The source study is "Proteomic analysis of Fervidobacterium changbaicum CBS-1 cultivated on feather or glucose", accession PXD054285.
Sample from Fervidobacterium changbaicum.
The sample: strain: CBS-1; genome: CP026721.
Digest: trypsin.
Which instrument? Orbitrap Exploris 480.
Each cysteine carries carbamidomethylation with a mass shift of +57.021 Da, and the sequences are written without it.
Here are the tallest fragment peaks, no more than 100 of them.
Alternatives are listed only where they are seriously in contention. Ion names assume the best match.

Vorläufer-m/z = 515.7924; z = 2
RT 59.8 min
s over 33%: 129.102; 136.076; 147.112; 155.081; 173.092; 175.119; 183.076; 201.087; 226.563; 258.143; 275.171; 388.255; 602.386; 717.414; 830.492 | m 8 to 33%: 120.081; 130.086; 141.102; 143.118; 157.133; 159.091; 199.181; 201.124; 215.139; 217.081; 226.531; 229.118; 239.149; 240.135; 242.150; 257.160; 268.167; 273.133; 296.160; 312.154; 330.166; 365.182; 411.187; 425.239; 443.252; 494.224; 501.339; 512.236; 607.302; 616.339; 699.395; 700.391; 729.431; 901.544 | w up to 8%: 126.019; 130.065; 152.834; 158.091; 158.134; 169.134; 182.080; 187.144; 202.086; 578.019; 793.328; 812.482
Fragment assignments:
147.112	y1 +K
275.171	y2 +Q
388.255	y3 +L
501.339	y4 +L
602.386	y5 +T
717.414	y6 +D
830.492	y7 +L
901.544	y8 +A
201.087	b2 +EA
129.102	y1-H2O
130.086	y1-NH3
257.160	y2-H2O
258.143	y2-NH3
699.395	y6-H2O
700.391	y6-NH3
812.482	y7-H2O
183.076	b2-H2O
296.160	b3-H2O
411.187	b4-H2O
512.236	b5-H2O
173.092	a2
187.144	int. TL-CO
201.124	int. LD-CO
215.139	int. TL
217.081	int. DT
229.118	int. LD
242.150	int. LQ
312.154	int. LDT-H2O
330.166	int. LDT
443.252	int. LDTL
Matches:
- EALDTLLQK	99%
Modifications: none | Chemical formula: C45H79N11O16 | Calculated mass: 1029.5706 Da | Error: -0.4 ppm | Intensity explained: 64% | Bonds covered: 8 of 8 | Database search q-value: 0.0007 | Protein: Fibronectin type-III domain-containing protein (CBS1_06750, A0ABX5QSF4) | Protein positions: 49-57 | Order not fixed by the main ion series: none